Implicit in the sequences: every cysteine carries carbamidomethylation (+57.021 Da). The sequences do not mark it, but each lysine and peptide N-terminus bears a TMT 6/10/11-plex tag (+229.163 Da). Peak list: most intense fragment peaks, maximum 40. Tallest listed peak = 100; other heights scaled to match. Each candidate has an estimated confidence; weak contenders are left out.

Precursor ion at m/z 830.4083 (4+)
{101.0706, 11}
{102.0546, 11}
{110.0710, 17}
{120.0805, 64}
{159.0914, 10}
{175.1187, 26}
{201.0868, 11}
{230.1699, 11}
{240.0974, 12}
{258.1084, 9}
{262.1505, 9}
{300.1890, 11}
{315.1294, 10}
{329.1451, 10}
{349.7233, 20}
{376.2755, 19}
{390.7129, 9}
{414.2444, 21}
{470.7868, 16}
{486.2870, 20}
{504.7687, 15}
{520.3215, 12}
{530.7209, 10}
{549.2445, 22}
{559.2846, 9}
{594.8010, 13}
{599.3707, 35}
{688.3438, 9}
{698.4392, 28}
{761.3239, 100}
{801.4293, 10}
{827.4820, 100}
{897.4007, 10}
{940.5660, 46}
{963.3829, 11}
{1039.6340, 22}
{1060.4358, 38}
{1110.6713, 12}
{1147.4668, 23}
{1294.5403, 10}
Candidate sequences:
1. QQLVELVAEQADLEQTFSPSDPDCVDR | 99%
Formula: C138[13C]4H225N36[15N]O52S; Monoisotopic mass: 3317.5925 Da; Mass error: +3.5 ppm; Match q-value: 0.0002; Protein: Apoptosis inhibitor 5 (Api5, B1WC49); Taxon: Rattus norvegicus; Measured neutral mass: 3317.604 Da; Order not fixed by the main ion series: Q1-Q2, E9-T16, S20-D21, P22-D23, C24-D26
Matched peaks:
mz,ion
175.1187,y1
549.2445,y4
761.3239,y6
963.3829,y8
1060.4358,y9
530.7209,y9^2+
1147.4668,y10
1294.5403,y11
486.2870,b2
599.3707,b3
698.4392,b4
827.4820,b5
940.5660,b6
1039.6340,b7
1110.6713,b8
201.0868,AE internal
240.0974,EQ-H2O internal
258.1084,EQ internal
315.1294,QAD internal
329.1451,AEQ internal
101.0706,immonium Q
102.0546,immonium E
120.0805,immonium F
230.1699,intact tag

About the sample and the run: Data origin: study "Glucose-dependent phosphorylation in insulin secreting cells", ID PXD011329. The sample was taken from Rattus norvegicus. Experimental condition: strain: INS-1E; material: cell lysate; medium: Krebs-Ringer bicarbonate HEPES buffer; extract: TiO2 phosphopeptide-enriched; multiplexed conditions: high glucose 16.7 mM and low glucose 2.5 mM at 5, 30 and 60 min. The enzyme used for digestion was trypsin. For these measurements the instrument was LTQ Orbitrap Elite.